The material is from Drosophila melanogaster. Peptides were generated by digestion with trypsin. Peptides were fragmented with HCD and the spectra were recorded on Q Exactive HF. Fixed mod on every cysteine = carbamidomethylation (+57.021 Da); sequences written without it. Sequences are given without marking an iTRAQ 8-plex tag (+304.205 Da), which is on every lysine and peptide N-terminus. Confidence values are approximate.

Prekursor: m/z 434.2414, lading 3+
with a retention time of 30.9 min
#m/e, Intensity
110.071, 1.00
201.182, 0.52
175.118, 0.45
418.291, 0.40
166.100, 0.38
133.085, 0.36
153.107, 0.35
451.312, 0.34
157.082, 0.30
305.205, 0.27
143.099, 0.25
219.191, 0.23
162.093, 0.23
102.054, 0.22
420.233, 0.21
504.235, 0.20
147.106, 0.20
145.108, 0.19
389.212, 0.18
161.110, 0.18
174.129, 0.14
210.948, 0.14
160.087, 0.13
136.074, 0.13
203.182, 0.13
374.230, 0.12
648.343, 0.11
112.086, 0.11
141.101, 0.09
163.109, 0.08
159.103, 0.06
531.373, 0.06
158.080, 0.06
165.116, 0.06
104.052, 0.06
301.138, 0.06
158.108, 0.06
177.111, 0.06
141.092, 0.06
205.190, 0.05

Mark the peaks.
E immonium = 102.054 | H immonium = 110.071 | R-17 immonium = 112.086 | y1 = 175.118 | y3 = 389.212 | b1 = 418.291 | y4 = 504.235 | b2 = 531.373

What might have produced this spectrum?
LLEHDVDR [almost certain]